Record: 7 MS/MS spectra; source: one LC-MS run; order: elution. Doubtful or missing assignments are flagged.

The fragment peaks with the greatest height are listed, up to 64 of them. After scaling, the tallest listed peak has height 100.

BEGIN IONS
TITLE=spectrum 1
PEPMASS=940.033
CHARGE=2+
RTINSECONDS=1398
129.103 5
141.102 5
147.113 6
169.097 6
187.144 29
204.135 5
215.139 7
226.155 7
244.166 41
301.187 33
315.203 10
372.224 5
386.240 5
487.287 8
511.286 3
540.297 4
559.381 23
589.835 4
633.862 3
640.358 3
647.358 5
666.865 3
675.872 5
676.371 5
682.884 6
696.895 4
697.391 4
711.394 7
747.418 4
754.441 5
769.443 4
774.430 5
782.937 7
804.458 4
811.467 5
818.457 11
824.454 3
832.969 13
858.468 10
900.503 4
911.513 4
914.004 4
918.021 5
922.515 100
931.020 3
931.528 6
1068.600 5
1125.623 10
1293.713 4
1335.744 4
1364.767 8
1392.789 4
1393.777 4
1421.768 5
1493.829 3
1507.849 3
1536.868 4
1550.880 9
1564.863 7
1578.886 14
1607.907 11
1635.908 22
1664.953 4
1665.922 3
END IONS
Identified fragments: y1 +K 147.113; y2 +P 244.166; y3 +A 315.203; y4 +A 386.240; y5 +T 487.287; y8 +PAV 754.441; y10 +EK(cam) 1068.600; y15^2 832.969; b2 +TI 215.139; b7 811.467; b9 +EK(cam) 1125.623; b11 +PA 1293.713; b11^2 647.358; b12 +V 1392.789; b12^2 696.895; b13 +T 1493.829; b13^2 747.418; b14 +A 1564.863; b14^2 782.937; b15 +A 1635.908; b15^2 818.457; y1-H2O 129.103; y2-H2O 226.155; y12-H2O 1335.744; y15-NH3^2 824.454; b14-NH3^2 774.430; b16-NH3^2 858.468; a2 187.144; a14 1536.868; a15 1607.907; prec-H2O^2 931.020; prec-NH3^2 931.528; PA-CO internal 141.102; PA internal 169.097; PAVTAA internal 511.286; b12^2 M+1 697.391
Matches:
1) TIPITREEK(cam)PAVTAAPK, probability 45%
2) TIPITREE(cam)KPAVTAAPK, probability 30%
The peaks do not settle the modification site.

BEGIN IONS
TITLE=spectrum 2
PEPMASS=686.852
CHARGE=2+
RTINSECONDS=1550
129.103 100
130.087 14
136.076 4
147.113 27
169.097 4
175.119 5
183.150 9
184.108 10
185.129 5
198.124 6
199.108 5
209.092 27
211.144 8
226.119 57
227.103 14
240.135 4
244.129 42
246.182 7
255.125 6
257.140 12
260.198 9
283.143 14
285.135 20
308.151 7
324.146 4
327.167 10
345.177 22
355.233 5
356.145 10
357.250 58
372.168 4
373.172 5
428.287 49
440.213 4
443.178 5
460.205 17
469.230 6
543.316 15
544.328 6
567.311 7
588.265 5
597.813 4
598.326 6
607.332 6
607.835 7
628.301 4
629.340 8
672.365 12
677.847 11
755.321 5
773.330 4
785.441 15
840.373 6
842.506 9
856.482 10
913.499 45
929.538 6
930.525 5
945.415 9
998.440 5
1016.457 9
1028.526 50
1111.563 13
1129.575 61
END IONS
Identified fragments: y1 +K 147.113; y2 +L 260.198; y3 +P 357.250; y4 +A 428.287; y5 +D 543.316; y7 +LE 785.441; y8 +A 856.482; y9 +G 913.499; y10 +N(deam) 1028.526; y11 +T 1129.575; y12^2 +K 629.340; b2 +DK 244.129; b3 +T 345.177; b4 +N(deam) 460.205; b6 +GA 588.265; b9 +LED 945.415; b10 +A 1016.457; y1-H2O 129.103; y1-NH3 130.087; y11-H2O 1111.563; b2-H2O 226.119; b2-NH3 227.103; b3-H2O 327.167; b4-NH3 443.178; b10-H2O 998.440; prec-H2O^2 677.847; AP internal 169.097; PL-CO internal 183.150; AL internal 185.129; PL internal 211.144
Matches:
1) DKTN(deam)GALEDAPLK, probability 99%

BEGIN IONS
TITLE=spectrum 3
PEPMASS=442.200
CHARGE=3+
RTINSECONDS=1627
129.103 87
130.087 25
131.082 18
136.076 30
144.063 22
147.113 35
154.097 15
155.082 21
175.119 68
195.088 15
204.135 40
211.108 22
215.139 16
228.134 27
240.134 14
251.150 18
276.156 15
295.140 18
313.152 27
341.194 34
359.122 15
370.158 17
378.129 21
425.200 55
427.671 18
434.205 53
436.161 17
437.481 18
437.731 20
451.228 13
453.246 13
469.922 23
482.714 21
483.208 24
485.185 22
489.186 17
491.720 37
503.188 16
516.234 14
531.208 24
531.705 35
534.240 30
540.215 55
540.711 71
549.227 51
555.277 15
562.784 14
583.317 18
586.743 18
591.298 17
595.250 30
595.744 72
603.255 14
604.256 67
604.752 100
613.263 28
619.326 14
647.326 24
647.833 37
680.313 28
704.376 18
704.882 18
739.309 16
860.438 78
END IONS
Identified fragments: y1 +K 147.113; y2 +G 204.135; y3 +H 341.194; y5 +EI 583.317; y8^2 +D(ca)FV 491.720; y10^2 +QD 613.263; b2 +VQ 228.134; y1-H2O 129.103; y1-NH3 130.087; y8-H2O^2 482.714; y8-NH3^2 483.208; y10-H2O^2 604.256; y10-NH3^2 604.752; b2-NH3 211.108
Matches:
1) VQDDFVEIHGK with a calcium ion in place of two protons (+37.947 Da) (unlocalised), probability 90%

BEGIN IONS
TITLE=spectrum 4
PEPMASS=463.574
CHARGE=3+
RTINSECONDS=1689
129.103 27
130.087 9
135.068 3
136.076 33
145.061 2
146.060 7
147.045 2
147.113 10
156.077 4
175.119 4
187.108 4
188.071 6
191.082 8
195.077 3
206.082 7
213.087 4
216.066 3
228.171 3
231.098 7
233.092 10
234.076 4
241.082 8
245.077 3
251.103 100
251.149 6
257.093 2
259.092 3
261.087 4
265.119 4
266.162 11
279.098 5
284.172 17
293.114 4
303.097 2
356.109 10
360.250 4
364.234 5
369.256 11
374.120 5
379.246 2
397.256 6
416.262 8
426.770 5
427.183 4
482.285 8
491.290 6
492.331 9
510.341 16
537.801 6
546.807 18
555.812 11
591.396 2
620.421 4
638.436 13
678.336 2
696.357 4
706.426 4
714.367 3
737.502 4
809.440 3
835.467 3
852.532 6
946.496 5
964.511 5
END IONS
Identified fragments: y1 +K 147.113; y2 +H 284.172; y3 +L 397.256; y4 +L 510.341; y5 +K 638.436; y6 +V 737.502; y6^2 369.256; y7 +D 852.532; y7^2 426.770; y8^2 +E 491.290; y9^2 +E 555.812; b2 +N(deam)Y 279.098; y1-H2O 129.103; y1-NH3 130.087; y2-H2O 266.162; y3-H2O 379.246; y4-H2O 492.331; y8-H2O^2 482.285; y9-H2O^2 546.807; b2-H2O 261.087; a2 251.103; VK internal 228.171; EE-CO internal 231.098; EE-H2O internal 241.082; ED internal 245.077; LH internal 251.149; EE internal 259.092; YE-CO internal 265.119; YE internal 293.114; EED-H2O internal 356.109; LLH internal 364.234; EED internal 374.120; immonium Y 136.076
Matches:
1) N(deam)YEEDVKLLHK, probability 98%

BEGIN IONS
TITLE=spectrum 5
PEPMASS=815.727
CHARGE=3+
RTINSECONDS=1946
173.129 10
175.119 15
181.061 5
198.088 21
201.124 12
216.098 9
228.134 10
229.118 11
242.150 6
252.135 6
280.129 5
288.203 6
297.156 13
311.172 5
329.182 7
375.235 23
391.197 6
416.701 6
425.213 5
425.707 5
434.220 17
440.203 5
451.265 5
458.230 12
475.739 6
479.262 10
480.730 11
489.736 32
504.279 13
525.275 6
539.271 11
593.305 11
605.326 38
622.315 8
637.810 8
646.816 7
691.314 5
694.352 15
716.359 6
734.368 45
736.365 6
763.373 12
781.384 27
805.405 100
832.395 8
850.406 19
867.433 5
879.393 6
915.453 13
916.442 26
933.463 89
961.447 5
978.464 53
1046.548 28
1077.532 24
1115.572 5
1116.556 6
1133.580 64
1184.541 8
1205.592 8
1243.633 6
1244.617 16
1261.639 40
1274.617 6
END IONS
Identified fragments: nothing assigned
Matches: no reliable match

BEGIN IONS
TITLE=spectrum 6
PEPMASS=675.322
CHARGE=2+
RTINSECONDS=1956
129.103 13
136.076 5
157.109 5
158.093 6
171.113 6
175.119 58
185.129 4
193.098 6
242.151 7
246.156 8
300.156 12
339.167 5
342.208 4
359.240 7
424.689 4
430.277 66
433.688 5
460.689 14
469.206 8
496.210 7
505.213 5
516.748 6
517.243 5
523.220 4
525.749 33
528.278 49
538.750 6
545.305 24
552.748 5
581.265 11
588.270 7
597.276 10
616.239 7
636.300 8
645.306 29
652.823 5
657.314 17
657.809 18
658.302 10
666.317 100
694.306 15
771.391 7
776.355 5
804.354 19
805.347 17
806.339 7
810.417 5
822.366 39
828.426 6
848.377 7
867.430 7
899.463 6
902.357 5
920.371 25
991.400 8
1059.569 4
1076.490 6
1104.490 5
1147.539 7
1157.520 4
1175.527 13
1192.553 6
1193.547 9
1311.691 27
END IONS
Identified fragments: nothing assigned
Matches: unassigned

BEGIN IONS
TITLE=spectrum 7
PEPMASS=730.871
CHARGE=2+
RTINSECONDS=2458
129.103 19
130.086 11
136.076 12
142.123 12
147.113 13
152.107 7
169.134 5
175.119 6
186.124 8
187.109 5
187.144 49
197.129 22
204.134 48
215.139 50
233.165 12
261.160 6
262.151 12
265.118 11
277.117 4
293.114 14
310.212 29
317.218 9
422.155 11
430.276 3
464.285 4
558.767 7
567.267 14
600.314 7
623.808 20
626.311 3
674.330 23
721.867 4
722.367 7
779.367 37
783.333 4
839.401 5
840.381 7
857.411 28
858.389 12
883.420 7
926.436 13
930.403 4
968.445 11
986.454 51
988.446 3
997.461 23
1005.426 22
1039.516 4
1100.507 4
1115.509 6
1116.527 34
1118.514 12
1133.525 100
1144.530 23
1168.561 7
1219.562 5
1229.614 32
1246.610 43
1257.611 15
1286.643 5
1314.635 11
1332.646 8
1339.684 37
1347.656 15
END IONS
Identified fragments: y1 +K 147.113; y2 +G 204.134; y3 +L 317.218; y4 +F 464.285; y8 986.454; y9 +F 1133.525; y9^2 567.267; y10 +I 1246.610; y10^2 623.808; y11 +T 1347.656; y11^2 674.330; b2 +LT 215.139; b5 +IFE(na) 626.311; b7 +QE 883.420; b8 +N 997.461; b9 +F 1144.530; b10 +L 1257.611; b11 +G 1314.635; y1-H2O 129.103; y1-NH3 130.086; y2-H2O 186.124; y2-NH3 187.109; y8-H2O 968.445; y9-H2O 1115.509; b2-H2O 197.129; b3-H2O 310.212; a2 187.144; a9 1116.527; a10 1229.614; a11 1286.643; prec-H2O^2 721.867; prec-NH3^2 722.367; IF-CO internal 233.165; IF internal 261.160
Matches:
1) LTIFEQENFLGK plus a sodium ion in place of a proton (+21.982 Da), site not determined, probability 90%

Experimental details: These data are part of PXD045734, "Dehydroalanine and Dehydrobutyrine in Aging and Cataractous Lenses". The analysed material came from Homo sapiens. The study quantifies dehydroalanine and dehydrobutyrine modifications on human lens proteins as a function of donor age and age-related nuclear cataract. Lenses from donors of different age groups, with or without cataract, were dissected into regions and fractionated by solubility before label-free proteomics. Recorded for this sample: material: lens fiber cells; extract: urea-insoluble fraction. Enzymatic digestion was performed using trypsin. The fragmentation method was HCD, and the measurements were made on Q Exactive.